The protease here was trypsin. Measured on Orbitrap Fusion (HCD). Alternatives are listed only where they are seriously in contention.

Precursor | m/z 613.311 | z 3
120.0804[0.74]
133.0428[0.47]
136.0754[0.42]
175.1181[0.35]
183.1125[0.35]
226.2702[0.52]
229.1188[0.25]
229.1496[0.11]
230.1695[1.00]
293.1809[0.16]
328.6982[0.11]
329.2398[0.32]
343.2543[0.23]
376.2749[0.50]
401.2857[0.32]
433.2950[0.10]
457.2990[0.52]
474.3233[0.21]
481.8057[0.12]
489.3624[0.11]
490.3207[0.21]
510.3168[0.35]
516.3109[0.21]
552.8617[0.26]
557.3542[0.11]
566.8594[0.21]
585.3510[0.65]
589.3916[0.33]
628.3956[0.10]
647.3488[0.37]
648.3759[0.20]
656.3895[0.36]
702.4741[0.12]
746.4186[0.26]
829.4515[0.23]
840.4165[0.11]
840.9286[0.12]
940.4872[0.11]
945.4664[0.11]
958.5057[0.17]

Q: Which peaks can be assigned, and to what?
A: 175.12 [y_1 +R] | 401.29 [y_3 +IL] | 516.31 [y_4 +D] | 647.35 [y_5 +M] | 746.42 [y_6 +V] | 329.24 [b_1 +[+229.1629]-V] | 457.30 [b_2 +Q] | 585.35 [b_3 +Q] | 656.39 [b_4 +A] | 945.47 [b_6 +C[+57.0215]E] | 829.45 [y_7-CH4SO] | 557.35 [a_3] | 628.40 [a_4] | 133.04 [C(cam) immonium] | 230.17 [intact tag]

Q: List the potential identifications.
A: [+229.1629]-VQQAC[+57.0215]EM[+15.9949]VMDILR (firm)

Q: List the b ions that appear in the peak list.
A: b1, b2, b3, b4 and b6.